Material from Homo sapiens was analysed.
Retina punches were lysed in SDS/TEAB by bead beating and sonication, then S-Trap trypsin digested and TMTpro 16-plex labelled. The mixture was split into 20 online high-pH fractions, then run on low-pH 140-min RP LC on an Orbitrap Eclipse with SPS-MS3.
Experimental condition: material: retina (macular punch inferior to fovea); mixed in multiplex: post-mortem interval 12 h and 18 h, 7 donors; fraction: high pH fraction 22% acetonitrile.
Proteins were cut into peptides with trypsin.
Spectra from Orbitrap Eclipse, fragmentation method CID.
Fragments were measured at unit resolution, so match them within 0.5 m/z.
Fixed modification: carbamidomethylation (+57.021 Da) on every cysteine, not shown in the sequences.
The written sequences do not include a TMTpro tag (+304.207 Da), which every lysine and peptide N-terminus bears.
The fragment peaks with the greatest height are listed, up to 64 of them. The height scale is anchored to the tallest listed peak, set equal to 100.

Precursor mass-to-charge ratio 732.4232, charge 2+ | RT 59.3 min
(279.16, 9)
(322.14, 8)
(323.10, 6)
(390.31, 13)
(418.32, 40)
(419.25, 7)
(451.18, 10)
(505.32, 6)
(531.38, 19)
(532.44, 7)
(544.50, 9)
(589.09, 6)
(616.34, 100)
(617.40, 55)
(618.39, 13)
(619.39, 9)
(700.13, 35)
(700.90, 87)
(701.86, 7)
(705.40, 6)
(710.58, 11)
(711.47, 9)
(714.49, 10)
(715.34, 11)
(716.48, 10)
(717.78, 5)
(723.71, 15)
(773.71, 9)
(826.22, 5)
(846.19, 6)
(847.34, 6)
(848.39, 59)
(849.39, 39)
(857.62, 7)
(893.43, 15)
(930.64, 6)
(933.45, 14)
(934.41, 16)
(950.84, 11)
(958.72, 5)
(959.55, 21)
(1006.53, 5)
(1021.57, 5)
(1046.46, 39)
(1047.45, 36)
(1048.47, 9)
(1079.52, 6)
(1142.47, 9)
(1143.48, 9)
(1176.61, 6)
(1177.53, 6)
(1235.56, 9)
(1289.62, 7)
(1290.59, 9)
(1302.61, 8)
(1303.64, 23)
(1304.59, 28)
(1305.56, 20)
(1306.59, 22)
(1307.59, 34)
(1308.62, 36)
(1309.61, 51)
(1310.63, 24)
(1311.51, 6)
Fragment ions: 616.34 -> y6, 933.45 -> y9, 1046.46 -> y10, 418.32 -> b1, 531.38 -> b2, 618.39 -> b3, 848.39 -> b5, 1006.53 -> b7, 1176.61 -> b9, 1289.62 -> b10, 715.34 -> b4-H2O, 390.31 -> a1, 705.40 -> a4, 723.71 -> parent-H2O++, 419.25 -> b1 M+1, 532.44 -> b2 M+1, 849.39 -> b5 M+1
Putative peptide: ILSDDGTVALR
Reliability: firm
Other possibilities: none found
Modified residues: only the fixed ones; Chemical formula: C57[13C]7H111N15[15N]2O21; Precursor mass error: +0.2 ppm; Share of listed intensity explained: 35%; Bonds covered: 7 of 10; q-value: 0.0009; Organism: Homo sapiens; Observed mass: 1462.832 Da